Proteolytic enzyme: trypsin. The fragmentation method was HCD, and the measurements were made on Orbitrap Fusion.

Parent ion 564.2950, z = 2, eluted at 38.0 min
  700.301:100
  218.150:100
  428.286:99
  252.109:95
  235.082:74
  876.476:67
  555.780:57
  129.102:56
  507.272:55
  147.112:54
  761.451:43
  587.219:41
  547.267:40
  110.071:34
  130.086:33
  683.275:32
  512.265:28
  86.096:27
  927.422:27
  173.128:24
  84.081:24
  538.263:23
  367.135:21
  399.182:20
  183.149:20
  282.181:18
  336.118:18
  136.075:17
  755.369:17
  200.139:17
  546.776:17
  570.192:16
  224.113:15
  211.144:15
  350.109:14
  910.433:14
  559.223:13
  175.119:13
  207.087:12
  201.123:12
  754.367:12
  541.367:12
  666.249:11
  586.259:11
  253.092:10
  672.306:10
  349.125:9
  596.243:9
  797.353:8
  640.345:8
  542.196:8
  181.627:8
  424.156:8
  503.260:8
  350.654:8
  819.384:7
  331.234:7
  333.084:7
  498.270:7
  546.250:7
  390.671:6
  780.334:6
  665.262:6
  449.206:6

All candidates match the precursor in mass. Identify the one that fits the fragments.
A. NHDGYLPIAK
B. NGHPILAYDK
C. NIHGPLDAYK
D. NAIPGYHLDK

Option A, NHDGYLPIAK.

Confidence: very high, 99%
Annotated peaks: 147.112 (y1), 218.150 (y2), 331.234 (y3), 428.286 (y4), 541.367 (y5), 761.451 (y7), 876.476 (y8), 507.272 (y9++), 252.109 (b2), 367.135 (b3), 424.156 (b4), 587.219 (b5), 700.301 (b6), 350.654 (b6++), 797.353 (b7), 399.182 (b7++), 910.433 (b8), 129.102 (y1-H2O), 130.086 (y1-NH3), 200.139 (y2-H2O), 201.123 (y2-NH3), 498.270 (y9-H2O++), 235.082 (b2-NH3), 349.125 (b3-H2O), 350.109 (b3-NH3), 570.192 (b5-NH3), 683.275 (b6-NH3), 780.334 (b7-NH3), 390.671 (b7-NH3++), 224.113 (a2), 559.223 (a5), 672.306 (a6), 555.780 (precursor-NH3++), 183.149 (LP-CO internal), 211.144 (LP internal), 253.092 (HD internal), 282.181 (PIA internal), 336.118 (DGY internal), 84.081 (K-NH3 immonium), 86.096 (L/I immonium), 110.071 (H immonium), 136.075 (Y immonium)